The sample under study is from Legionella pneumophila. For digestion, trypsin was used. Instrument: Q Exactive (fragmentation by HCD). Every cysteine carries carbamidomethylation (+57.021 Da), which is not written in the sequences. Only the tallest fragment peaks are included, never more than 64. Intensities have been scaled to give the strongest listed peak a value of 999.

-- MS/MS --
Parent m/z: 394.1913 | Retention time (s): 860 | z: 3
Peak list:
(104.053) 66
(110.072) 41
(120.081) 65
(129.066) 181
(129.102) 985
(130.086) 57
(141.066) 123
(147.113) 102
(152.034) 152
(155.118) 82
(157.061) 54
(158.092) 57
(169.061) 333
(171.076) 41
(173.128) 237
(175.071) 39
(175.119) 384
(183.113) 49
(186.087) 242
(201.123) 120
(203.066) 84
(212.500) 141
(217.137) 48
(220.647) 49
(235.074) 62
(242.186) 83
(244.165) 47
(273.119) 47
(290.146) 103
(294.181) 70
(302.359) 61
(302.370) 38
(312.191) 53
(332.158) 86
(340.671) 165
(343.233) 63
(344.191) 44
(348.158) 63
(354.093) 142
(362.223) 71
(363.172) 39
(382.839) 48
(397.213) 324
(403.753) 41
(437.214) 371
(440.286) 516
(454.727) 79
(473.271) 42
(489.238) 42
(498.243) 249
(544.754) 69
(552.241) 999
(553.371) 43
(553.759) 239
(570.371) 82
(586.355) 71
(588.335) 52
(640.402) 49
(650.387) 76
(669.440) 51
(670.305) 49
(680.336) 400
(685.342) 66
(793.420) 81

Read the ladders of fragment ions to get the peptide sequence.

For precursor m/z 394.1913 and charge 3+: neutral mass 1179.552 Da.

y series, read from the C-terminus, beginning at water plus a proton (19.018):
y1 175.119: +156.101 = R
y2 290.146: +115.027 = D
y3 437.214: +147.068 = F
y4 552.241: +115.027 = D
y5 680.336: +128.095 = K
y6 793.420: +113.084 = L/I
Intact peptide (MH+) less the final y ion: 387.14 = an unresolved gap

b series, read from the N-terminus, starting from a proton (1.007):
b2 186.087: +185.080 = a gap that could be A + N, or G + Q
b3 273.119: +87.032 = S

From b 273.119, y 793.420 and the neutral mass: 115.03 = D

The steps fix <gap 185.080>SDLKDFDR, where a mass stands for residues that they leave open. Any L could be I.

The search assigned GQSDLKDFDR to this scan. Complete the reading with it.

The gap of 185.080 is GQ, calculated 185.080.
Calculated mass 1179.552 Da; observed 1179.552 Da.

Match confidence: firm, 99%
Peak labels: y1 (175.119); y2 (290.146); y3 (437.214); y4 (552.241); y5 (680.336); y5 2+ (340.671); y6 (793.420); y6 2+ (397.213); y7 2+ (454.727); y8 2+ (498.243); b2 (186.087); b3 (273.119); y5-NH3 2+ (332.158); y8-H2O 2+ (489.238); y9-NH3 2+ (553.759); b2-NH3 (169.061); a2 (158.092); SD-CO internal (175.071); SD internal (203.066); LK internal (242.186); imm(F) (120.081)